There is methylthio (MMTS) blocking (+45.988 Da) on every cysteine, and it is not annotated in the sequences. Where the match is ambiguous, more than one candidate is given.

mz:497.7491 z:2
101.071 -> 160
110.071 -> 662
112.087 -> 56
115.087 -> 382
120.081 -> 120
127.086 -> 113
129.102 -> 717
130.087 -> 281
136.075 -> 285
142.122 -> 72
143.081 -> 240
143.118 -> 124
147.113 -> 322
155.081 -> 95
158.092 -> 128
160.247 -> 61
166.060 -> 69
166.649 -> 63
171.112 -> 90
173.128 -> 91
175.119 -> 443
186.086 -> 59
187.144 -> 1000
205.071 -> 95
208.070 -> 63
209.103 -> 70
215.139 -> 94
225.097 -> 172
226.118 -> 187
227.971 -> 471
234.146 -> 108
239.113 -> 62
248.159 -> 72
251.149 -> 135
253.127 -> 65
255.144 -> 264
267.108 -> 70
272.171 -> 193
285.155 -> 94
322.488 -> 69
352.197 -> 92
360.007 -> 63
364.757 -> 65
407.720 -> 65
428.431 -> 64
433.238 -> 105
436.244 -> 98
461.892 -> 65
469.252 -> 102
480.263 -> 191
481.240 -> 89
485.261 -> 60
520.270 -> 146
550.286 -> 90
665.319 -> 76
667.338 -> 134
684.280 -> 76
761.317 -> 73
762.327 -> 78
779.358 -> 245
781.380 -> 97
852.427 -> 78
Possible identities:
1. AAANFSAQSK	99%
Formula: C42H67N13O15
Monoisotopic mass: 993.4880 Da
Cleavages seen: 7 of 9
Protein's organism: Homo sapiens
Precursor neutral mass: 993.484 Da
Identified fragments:
mz,ion
101.07,Imm-Q
115.09,a2
120.08,Imm-F
129.10,y1-H2O
130.09,y1-NH3
143.08,b2
147.11,y1
234.15,y2
433.24,y4
520.27,y5
667.34,y6
781.38,y7

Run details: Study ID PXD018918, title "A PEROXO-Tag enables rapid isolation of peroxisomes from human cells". The sample is from Homo sapiens. Conditions of this sample: strain: HEK293T; material: whole-cell lysate; extract: none (whole-cell digest); pool: Control-PEROXO and HA-PEROXO cells combined, high pH fractionated. The proteins underwent trypsin digestion. Instrument of acquisition: Q Exactive HF-X.